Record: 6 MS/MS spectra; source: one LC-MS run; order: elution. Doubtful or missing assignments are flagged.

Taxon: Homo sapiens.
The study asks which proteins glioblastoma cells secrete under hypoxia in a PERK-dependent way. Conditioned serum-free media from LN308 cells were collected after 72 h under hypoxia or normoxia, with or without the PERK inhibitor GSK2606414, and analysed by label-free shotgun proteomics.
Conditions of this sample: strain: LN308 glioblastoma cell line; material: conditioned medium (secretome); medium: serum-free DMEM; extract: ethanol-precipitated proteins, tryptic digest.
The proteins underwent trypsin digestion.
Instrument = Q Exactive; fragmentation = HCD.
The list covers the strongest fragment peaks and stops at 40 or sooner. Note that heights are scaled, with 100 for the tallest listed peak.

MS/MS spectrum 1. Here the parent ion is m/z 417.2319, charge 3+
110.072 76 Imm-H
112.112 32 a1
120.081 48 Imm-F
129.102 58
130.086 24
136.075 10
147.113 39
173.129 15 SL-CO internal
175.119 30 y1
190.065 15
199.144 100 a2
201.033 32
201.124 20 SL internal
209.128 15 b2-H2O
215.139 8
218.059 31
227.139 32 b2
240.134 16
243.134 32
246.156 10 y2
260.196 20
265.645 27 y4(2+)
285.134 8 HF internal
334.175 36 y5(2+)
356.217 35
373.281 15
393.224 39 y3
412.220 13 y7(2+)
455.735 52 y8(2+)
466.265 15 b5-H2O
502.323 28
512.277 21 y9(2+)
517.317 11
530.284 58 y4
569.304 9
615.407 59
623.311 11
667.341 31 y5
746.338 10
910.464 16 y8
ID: [+26.0157]-ISLSGVHHFAR (confidence 90%)

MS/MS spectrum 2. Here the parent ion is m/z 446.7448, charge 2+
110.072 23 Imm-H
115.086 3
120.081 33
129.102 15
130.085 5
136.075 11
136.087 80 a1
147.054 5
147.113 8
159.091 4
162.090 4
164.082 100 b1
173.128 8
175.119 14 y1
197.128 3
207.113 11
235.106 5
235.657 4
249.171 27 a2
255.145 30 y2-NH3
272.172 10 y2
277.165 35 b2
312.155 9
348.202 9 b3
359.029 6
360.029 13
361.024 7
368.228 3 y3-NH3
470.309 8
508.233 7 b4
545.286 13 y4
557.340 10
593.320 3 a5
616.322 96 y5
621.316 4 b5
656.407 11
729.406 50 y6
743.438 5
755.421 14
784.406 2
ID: [+26.0157]-HLAC[+57.0215]LPR (confidence 85%)

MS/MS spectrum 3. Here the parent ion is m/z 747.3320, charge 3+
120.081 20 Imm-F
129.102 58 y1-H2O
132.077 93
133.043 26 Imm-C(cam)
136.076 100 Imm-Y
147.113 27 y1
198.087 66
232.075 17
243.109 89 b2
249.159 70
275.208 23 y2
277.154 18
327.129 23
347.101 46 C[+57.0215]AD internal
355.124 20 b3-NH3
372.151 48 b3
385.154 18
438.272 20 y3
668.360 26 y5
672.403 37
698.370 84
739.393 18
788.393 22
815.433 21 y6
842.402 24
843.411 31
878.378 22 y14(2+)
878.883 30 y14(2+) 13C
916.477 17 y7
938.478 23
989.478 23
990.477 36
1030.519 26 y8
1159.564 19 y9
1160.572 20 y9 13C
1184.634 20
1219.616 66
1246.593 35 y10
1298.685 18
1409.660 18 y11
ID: [+57.0215]-GQELC[+57.0215]ADYSENTFTEYKK (confidence 70%)

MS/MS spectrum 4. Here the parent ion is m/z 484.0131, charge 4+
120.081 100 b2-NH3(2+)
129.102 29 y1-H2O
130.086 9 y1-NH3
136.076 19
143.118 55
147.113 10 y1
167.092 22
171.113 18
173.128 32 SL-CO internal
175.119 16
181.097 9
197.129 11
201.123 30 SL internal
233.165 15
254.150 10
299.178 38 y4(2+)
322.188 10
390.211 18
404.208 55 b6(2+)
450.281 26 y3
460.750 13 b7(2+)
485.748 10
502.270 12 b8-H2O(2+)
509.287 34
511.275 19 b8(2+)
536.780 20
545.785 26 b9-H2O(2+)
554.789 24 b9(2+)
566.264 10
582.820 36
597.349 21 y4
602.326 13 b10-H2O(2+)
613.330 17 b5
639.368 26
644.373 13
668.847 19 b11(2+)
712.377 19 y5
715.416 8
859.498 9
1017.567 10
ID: VRDIEH[+57.0215]LTSLDFFRK (confidence 70%)

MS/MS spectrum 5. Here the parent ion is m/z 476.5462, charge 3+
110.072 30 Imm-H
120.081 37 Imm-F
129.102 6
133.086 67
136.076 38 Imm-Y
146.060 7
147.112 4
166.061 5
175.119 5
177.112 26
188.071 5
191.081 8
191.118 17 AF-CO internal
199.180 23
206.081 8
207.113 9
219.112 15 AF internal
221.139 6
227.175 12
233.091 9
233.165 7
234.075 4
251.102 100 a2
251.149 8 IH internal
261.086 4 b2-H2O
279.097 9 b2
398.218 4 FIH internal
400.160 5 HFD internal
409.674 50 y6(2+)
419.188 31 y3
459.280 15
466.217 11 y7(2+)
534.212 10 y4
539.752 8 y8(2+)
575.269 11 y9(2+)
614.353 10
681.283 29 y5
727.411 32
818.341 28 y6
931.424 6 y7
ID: DYAFIHFDERD (confidence 99%)
Peptide ends: one end was not made by the enzyme

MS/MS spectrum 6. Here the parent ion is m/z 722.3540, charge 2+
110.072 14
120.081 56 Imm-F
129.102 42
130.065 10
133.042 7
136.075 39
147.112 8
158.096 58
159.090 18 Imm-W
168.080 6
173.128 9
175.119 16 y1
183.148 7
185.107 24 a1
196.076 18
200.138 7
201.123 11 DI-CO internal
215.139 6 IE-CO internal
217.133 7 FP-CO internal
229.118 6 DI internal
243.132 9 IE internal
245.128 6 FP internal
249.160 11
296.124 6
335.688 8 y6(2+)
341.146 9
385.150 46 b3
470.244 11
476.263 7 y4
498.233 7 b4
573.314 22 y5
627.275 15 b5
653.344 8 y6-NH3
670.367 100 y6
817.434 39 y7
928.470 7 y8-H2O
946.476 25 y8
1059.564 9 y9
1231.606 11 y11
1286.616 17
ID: [+26.0157]-WGDIEFPPPFGR (confidence 90%)